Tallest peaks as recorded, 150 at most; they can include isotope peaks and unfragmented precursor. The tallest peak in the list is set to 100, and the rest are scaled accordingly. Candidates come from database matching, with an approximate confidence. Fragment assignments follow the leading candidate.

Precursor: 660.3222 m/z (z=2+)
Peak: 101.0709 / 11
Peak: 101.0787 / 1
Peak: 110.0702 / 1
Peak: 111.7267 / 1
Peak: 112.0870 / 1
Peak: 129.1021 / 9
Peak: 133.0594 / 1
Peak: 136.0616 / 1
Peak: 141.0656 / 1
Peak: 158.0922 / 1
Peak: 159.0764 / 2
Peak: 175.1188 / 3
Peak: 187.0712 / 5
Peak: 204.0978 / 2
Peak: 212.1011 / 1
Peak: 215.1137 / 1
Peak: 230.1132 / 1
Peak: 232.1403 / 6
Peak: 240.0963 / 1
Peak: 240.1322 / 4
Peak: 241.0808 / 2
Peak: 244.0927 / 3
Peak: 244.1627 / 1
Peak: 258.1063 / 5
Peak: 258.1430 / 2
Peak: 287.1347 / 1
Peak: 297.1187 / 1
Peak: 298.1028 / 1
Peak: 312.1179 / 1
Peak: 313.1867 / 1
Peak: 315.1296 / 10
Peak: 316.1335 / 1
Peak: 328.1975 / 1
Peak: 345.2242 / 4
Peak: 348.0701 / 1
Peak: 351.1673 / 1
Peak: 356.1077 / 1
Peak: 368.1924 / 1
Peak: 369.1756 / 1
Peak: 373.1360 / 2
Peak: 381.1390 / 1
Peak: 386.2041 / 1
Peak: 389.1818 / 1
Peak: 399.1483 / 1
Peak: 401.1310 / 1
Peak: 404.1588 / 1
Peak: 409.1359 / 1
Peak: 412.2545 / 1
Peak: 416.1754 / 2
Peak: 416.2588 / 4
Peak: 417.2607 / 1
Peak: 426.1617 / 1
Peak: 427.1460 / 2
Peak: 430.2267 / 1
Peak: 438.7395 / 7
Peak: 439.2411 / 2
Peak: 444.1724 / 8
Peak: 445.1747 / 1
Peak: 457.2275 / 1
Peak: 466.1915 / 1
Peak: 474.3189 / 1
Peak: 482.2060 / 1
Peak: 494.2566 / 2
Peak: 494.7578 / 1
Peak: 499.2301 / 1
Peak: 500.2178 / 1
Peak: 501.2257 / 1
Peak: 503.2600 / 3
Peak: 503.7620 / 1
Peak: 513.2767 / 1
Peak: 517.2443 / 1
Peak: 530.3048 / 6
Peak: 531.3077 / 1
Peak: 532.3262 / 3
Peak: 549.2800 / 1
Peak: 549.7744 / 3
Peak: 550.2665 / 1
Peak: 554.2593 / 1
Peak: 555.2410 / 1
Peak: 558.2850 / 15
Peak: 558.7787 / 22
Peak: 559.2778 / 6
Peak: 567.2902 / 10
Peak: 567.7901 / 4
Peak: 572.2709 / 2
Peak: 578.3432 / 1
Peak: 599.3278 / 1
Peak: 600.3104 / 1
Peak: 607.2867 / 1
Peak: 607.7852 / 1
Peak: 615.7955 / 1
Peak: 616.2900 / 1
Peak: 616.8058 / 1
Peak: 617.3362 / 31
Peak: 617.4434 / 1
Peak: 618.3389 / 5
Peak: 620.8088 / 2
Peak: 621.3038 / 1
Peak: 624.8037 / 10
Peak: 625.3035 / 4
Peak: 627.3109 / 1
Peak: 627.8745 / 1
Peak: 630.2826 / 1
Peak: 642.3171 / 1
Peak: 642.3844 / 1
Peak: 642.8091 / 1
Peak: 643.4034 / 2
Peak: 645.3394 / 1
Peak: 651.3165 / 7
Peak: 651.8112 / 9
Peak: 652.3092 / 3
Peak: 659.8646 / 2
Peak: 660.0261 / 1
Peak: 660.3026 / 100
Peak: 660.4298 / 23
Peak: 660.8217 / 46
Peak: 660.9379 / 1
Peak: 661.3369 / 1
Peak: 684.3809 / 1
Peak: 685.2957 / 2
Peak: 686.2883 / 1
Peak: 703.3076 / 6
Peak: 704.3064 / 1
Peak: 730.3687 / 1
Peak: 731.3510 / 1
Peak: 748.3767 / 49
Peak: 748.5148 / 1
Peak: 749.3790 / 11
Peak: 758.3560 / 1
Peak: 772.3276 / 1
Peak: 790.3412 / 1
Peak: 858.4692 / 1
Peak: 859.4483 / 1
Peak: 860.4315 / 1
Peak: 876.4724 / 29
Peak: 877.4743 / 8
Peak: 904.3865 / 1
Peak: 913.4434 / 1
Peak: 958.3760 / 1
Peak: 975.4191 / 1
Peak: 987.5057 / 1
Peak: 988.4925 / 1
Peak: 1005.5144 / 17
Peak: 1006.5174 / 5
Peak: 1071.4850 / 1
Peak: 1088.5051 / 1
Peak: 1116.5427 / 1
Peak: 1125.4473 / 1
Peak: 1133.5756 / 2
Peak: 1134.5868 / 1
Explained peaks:
imm. Q: 101.0709
imm. R-NH3: 112.0870
y1-NH3: 158.0922
a2: 159.0764
y1: 175.1188
b2: 187.0712
y2-NH3: 215.1137
QE-CO internal: 230.1132
y2: 232.1403
QE-H2O internal: 240.0963
EK-H2O internal: 240.1322
DQ internal: 244.0927
QE internal: 258.1063
EK internal: 258.1430
a3: 287.1347
b3-H2O: 297.1187
b3-NH3: 298.1028
b3: 315.1296
b3 M+1: 316.1335
y3-NH3: 328.1975
y3: 345.2242
QEK-H2O internal: 368.1924
DQE internal: 373.1360
QEK internal: 386.2041
MSNA internal: 404.1588
a4: 416.1754
y4: 416.2588
y4 M+1: 417.2607
b4-H2O: 426.1617
b4-NH3: 427.1460
y8-NH3^2: 430.2267
y8^2: 438.7395
y8^2 M+1: 439.2411
b4: 444.1724
b4 M+1: 445.1747
y9-H2O^2: 494.2566
y9-H2O^2 M+1: 494.7578
y9^2: 503.2600
y9^2 M+1: 503.7620
y5-NH3: 513.2767
QEKM internal: 517.2443
y5: 530.3048
y5 M+1: 531.3077
b5-H2O: 554.2593
b5-NH3: 555.2410
y10-H2O^2: 558.2850
y10-NH3^2: 558.7787
y10-NH3^2 M+1: 559.2778
y10^2: 567.2902
y10^2 M+1: 567.7901
b5: 572.2709
y6-H2O: 599.3278
y6-NH3: 600.3104
y11-H2O^2: 615.7955
y11-NH3^2: 616.2900
y6: 617.3362
y6 M+1: 618.3389
y11^2: 624.8037
y11^2 M+1: 625.3035
parent-H2O^2: 651.3165
parent-NH3^2: 651.8112
parent-NH3^2 M+1: 652.3092
b6-H2O: 685.2957
b6: 703.3076
b6 M+1: 704.3064
y7-H2O: 730.3687
y7-NH3: 731.3510
y7: 748.3767
y7 M+1: 749.3790
b7-H2O: 772.3276
b7: 790.3412
y8-H2O: 858.4692
y8-NH3: 859.4483
y8: 876.4724
y8 M+1: 877.4743
b8: 904.3865
b9: 975.4191
y9-H2O: 987.5057
y9-NH3: 988.4925
y9: 1005.5144
y9 M+1: 1006.5174
b10-NH3: 1071.4850
b10: 1088.5051
y10-NH3: 1116.5427
y10: 1133.5756
y10 M+1: 1134.5868
Suggested sequence: ADQEKMSNALGR, almost certain
Mods: none
Error: -0.1 ppm
Explained intensity: 63%
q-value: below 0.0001
Protein: Elongation factor G (fusA, B2UMU2)
Taxon: Akkermansia muciniphila
Measured neutral mass: 1318.630 Da
Residues whose order the peaks leave open: none

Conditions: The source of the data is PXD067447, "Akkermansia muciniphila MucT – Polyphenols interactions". The sample was taken from Akkermansia muciniphila ATCC BAA-835. Sample conditions: strain: MucT (ATCC BAA-835); material: cells; medium: basal medium; treatment: vehicle control; time: 21 h. Protease for the digest: trypsin. How were the spectra acquired? On Orbitrap Exploris 480, using HCD.